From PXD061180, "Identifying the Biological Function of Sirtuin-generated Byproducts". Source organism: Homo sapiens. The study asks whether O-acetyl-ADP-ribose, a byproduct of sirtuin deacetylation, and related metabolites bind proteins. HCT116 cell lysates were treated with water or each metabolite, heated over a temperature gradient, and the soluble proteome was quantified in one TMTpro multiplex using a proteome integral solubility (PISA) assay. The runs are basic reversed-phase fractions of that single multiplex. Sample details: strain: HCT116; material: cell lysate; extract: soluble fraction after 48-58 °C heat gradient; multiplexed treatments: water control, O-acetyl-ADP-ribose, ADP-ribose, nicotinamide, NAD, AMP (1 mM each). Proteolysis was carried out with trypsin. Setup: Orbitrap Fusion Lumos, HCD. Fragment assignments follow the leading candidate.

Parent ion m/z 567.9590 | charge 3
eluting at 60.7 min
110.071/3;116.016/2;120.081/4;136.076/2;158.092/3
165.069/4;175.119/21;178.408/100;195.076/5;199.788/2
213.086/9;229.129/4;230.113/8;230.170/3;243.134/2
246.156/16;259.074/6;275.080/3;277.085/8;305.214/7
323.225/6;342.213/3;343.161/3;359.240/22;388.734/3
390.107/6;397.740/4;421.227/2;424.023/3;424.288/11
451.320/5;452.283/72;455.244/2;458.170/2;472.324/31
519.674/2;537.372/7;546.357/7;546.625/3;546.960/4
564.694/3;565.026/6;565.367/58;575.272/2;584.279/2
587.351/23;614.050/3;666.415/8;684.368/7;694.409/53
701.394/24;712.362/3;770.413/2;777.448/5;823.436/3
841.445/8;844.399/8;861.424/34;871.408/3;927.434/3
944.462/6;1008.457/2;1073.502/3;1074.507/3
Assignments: y1 +R 175.119, y2 +A 246.156, y3 +L 359.240, y4 +L 472.324, y5 +D 587.351, y6 +N 701.394, y7 +C[Carbamidomethyl] 861.424, y8 +M[Oxidation] 1008.457, b1 +[TMTpro]-F 452.283, b2 +L 565.367, b3 +E 694.409, b4 +M[Oxidation] 841.445, y1-NH3 158.092, y2-NH3 229.129, y3-NH3 342.213, y6-NH3 684.368, y7-NH3 844.399, y8-CH4SO 944.462, y9-CH4SO 1073.502, b4-CH4SO 777.448, b4-H2O 823.436, a1 424.288, a2 537.372, a3 666.415, precursor-CH4SO+++ 546.625, internal-LE 243.134, internal-EM[Oxidation]-H2O 259.074, internal-C[Carbamidomethyl]N 275.080, internal-EM[Oxidation] 277.085, internal-NDL 343.161, internal-C[Carbamidomethyl]ND 390.107, imm(F) 120.081, tag ion 305.214, precursor-CH4SO+++ iso1 546.960, y9-CH4SO iso1 1074.507
Ranking:
#1 [TMTpro]-FLEM[Oxidation]C[Carbamidomethyl]NDLLAR [very high]
Modified residues: a TMTpro tag on the N-terminus, oxidation on M4 and carbamidomethylation on C5
Molecular formula: C67[13C]7H121N17[15N]2O22S2
Monoisotopic mass: 1700.8551 Da
Share of listed intensity explained: 71%
Bond coverage: 10 of 10
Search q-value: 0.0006
Species: Homo sapiens
Residues the ladder does not order: none